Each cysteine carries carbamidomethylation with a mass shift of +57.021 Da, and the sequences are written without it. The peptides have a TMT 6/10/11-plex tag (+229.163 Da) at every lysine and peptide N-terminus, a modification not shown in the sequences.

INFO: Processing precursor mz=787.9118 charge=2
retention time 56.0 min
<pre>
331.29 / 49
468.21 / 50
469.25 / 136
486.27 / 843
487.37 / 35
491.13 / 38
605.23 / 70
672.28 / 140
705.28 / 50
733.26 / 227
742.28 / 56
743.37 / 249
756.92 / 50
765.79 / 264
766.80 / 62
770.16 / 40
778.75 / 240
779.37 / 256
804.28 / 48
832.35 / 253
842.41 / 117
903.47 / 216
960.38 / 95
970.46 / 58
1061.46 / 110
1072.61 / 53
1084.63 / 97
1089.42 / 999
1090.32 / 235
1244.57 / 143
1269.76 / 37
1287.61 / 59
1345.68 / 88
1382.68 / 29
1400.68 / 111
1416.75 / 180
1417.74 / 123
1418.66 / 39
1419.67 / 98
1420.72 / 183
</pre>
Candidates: {"TCNQVAGEPTIR": "confident, 99%"}
PTMs: only the fixed ones
Error: +0.3 ppm
Share of listed intensity explained: 75%
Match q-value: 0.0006
Organism: Paratrimastix pyriformis
Peak labels: 331.29 = b1, 468.21 = y4-H2O, 469.25 = y4-NH3, 486.27 = y4, 487.37 = y4 isotope, 491.13 = b2, 605.23 = b3, 672.28 = y6, 705.28 = a4, 733.26 = b4, 743.37 = y7, 778.75 = prec-H2O++, 804.28 = a5, 832.35 = b5, 842.41 = y8, 903.47 = b6, 960.38 = b7, 970.46 = y9, 1061.46 = a8, 1084.63 = y10, 1089.42 = b8, 1090.32 = b8 isotope, 1244.57 = y11, 1287.61 = b10, 1382.68 = b11-H2O, 1400.68 = b11

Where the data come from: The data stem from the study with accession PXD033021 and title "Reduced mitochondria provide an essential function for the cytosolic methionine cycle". The sample originates from Paratrimastix pyriformis. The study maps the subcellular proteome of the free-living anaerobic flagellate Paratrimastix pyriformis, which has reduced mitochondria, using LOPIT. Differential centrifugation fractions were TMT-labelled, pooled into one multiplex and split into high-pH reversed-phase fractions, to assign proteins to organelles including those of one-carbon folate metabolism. Recorded for this sample: material: cells; tmt channels: differential centrifugation subcellular fractions (LOPIT). Protease for the digest: trypsin. Fragmentation: CID; instrument: Orbitrap Fusion. Fragment masses are of low resolution, good to about 0.5 m/z.